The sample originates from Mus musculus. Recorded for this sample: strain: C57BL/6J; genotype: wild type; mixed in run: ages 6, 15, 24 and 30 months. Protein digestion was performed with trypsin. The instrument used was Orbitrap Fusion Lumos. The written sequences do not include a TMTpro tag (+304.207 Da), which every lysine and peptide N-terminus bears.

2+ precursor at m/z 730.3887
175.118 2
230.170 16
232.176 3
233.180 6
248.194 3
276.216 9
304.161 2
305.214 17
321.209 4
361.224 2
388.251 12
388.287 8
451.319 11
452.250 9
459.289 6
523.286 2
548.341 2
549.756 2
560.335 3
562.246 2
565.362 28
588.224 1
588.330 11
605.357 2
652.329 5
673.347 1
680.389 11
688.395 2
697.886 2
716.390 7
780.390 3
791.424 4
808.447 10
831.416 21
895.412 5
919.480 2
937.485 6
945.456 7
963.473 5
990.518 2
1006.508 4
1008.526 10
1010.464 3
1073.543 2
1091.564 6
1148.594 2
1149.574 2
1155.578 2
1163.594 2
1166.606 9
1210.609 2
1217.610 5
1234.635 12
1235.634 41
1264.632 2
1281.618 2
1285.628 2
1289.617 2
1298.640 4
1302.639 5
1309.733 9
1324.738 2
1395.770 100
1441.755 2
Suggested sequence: M(+15.99)AEQDNK (prob. 99%)
Modifications: oxidation on M1 | Elemental formula: C48[13C]14H104N12[15N]4O21S | Calculated monoisotopic mass: 1458.7634 Da | Error: -0.4 ppm | Intensity explained: 37% | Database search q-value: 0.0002 | Protein: Cytospin-A (Specc1l, Q2KN98) | Organism: Mus musculus | Precursor neutral mass: 1458.763 Da
Labelled peaks:
y1 451.32
y2 565.36
y3 680.39
y4 808.45
y5 937.49
y6 1008.53
b1 452.25
b2 523.29
b3 652.33
b4 780.39
b5 895.41
y2-NH3 548.34
y4-NH3 791.42
y5-H2O 919.48
y6-H2O 990.52
b2-CH4SO 459.29
b3-CH4SO 588.33
b4-CH4SO 716.39
b5-CH4SO 831.42
b6-CH4SO 945.46
cleaved tag 305.21